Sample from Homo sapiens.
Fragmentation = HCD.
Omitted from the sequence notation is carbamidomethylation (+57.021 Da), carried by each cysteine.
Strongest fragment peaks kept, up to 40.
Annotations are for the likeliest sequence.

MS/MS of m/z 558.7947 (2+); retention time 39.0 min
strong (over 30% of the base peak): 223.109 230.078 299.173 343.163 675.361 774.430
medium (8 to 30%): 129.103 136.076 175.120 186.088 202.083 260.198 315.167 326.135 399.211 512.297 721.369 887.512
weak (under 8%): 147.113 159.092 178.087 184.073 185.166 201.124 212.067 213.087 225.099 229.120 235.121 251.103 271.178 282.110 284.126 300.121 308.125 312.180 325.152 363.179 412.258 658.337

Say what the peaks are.
136.076: Imm-Y
175.120: y1+
201.124: int(IS)
202.083: a2+
212.067: b2-H2O+
225.099: int(SH)
229.120: int(DL)
230.078: b2+
312.180: y2+
315.167: a3+
325.152: b3-H2O+
326.135: b3-NH3+
343.163: b3+
399.211: y3+
512.297: y4+
658.337: y5-NH3+
675.361: y5+
774.430: y6+
887.512: y7+

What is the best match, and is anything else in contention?
1. NDLVYISHR: 0.99